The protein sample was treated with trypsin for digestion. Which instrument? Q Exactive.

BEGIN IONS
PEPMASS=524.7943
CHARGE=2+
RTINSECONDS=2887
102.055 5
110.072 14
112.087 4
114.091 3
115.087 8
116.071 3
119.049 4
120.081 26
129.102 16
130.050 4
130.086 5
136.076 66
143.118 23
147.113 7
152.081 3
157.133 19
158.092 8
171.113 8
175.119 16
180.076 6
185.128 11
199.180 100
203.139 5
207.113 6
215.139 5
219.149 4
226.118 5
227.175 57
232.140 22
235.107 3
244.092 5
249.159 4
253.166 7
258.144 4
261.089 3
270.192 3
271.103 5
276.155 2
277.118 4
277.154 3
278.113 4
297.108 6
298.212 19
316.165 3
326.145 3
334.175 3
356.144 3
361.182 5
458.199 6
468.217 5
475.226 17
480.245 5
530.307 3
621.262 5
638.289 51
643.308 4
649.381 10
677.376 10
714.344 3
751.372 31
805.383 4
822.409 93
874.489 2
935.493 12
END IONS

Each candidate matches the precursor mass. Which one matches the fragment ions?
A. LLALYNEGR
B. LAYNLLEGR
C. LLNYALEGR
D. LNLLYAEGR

A, sequence LLALYNEGR. Matched b and y ions per candidate: 10 for A, 5 for B, 6 for C and 4 for D.

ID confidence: 99%
Peaks accounted for: 199.180: a2, 822.409: y7, 136.076: immonium Y, 227.175: b2, 638.289: y5, 751.372: y6, 232.140: y2, 298.212: b3, 157.133: int(LA-CO), 475.226: y4, 175.119: y1, 935.493: y8, 185.128: int(LA), 158.092: y1-NH3, 458.199: y4-NH3, 361.182: y3, 102.055: immonium E, 621.262: y5-NH3, 244.092: int(NE), 249.159: int(LY-CO), 112.087: immonium R-NH3, 278.113: int(YN), 805.383: y7-NH3, 277.154: int(LY)